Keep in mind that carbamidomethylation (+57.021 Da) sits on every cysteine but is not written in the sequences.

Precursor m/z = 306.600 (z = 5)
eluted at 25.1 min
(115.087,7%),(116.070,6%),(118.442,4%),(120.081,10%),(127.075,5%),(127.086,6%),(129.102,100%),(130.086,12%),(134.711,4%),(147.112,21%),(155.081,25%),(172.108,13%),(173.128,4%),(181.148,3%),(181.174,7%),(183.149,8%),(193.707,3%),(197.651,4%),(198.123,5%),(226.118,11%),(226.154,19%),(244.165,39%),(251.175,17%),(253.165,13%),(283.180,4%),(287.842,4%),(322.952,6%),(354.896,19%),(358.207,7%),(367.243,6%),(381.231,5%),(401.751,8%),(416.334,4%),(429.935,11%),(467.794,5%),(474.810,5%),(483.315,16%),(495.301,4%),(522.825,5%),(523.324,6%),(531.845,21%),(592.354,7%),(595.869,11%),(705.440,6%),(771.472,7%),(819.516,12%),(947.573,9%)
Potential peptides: {"LKPGAPLRPKLNPK": "almost certain, 99%"}
Calculated mass: 1527.9613 Da
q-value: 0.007
Neutral mass: 1527.964 Da
Explained peaks: y(1)-H2O 129.10 | y(2) 244.17 | y(9)(2+) 531.85 | y(1) 147.11 | y(9)(3+) 354.90 | y(2)-H2O 226.15 | y(8)(2+) 483.32 | y(1)-NH3 130.09 | int. PGA 226.12 | y(12)(3+) 429.94 | y(11)(2+) 595.87 | y(3) 358.21 | int. PGAPLR 592.35 | y(9)-NH3(2+) 523.32 | int. PLR 367.24

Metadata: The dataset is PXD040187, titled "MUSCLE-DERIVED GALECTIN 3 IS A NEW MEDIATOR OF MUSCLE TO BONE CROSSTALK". The sample was prepared from Mus musculus. Digestion protease: trypsin. Instrument of acquisition: Q Exactive.